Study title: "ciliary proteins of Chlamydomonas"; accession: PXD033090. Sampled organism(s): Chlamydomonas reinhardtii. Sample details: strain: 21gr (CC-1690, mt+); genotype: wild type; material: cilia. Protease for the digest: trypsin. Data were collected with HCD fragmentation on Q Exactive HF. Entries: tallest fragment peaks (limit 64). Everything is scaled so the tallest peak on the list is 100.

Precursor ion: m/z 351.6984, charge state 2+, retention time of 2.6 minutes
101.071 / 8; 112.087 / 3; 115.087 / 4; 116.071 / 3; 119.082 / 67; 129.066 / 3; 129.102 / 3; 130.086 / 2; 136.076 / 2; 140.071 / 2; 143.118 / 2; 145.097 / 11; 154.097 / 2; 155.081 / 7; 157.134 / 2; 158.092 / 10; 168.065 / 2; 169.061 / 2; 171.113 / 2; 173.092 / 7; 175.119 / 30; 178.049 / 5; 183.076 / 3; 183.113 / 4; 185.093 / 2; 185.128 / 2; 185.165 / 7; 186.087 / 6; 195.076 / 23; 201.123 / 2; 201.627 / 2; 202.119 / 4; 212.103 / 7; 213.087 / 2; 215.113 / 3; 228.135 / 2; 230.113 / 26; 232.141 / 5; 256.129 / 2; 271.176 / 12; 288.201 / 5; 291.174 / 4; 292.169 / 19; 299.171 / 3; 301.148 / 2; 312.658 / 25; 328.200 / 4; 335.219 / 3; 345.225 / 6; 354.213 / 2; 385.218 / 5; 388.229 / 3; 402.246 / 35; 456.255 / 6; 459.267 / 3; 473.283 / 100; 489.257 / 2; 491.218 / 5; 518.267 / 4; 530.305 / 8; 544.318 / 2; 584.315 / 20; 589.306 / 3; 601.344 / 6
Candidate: TQAGGLR [99%]
Calculated monoisotopic mass: 701.3820 Da; Precursor error: +0.3 ppm; Matched intensity: 55%; Cleavages seen: 6 of 6; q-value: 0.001; From protein: Flagellar radial spoke protein 4 (RSP4, Q01656); Location: 390-396; Neutral mass: 701.382 Da; Residues the ladder does not order: none
Fragment matches:
101.071 / 8 immonium Q; 112.087 / 3 immonium R-17; 115.087 / 4 ?; 116.071 / 3 ?; 119.082 / 67 ?; 129.066 / 3 internal AG; 129.102 / 3 ?; 130.086 / 2 ?; 136.076 / 2 ?; 140.071 / 2 ?; 143.118 / 2 internal GL-28; 145.097 / 11 ?; 154.097 / 2 ?; 155.081 / 7 ?; 157.134 / 2 ?; 158.092 / 10 y1-17; 168.065 / 2 ?; 169.061 / 2 ?; 171.113 / 2 internal GL; 173.092 / 7 ?; 175.119 / 30 y1; 178.049 / 5 ?; 183.076 / 3 ?; 183.113 / 4 ?; 185.093 / 2 ?; 185.128 / 2 ?; 185.165 / 7 ?; 186.087 / 6 internal AGG; 195.076 / 23 ?; 201.123 / 2 ?; 201.627 / 2 y4^2; 202.119 / 4 a2; 212.103 / 7 b2-18; 213.087 / 2 b2-17; 215.113 / 3 ?; 228.135 / 2 internal GGL; 230.113 / 26 b2; 232.141 / 5 ?; 256.129 / 2 ?; 271.176 / 12 y2-17; 288.201 / 5 y2; 291.174 / 4 ?; 292.169 / 19 ?; 299.171 / 3 internal AGGL; 301.148 / 2 b3; 312.658 / 25 ?; 328.200 / 4 y3-17; 335.219 / 3 ?; 345.225 / 6 y3; 354.213 / 2 ?; 385.218 / 5 y4-17; 388.229 / 3 ?; 402.246 / 35 y4; 456.255 / 6 y5-17; 459.267 / 3 ?; 473.283 / 100 y5; 489.257 / 2 ?; 491.218 / 5 ?; 518.267 / 4 ?; 530.305 / 8 ?; 544.318 / 2 ?; 584.315 / 20 y6-17; 589.306 / 3 ?; 601.344 / 6 y6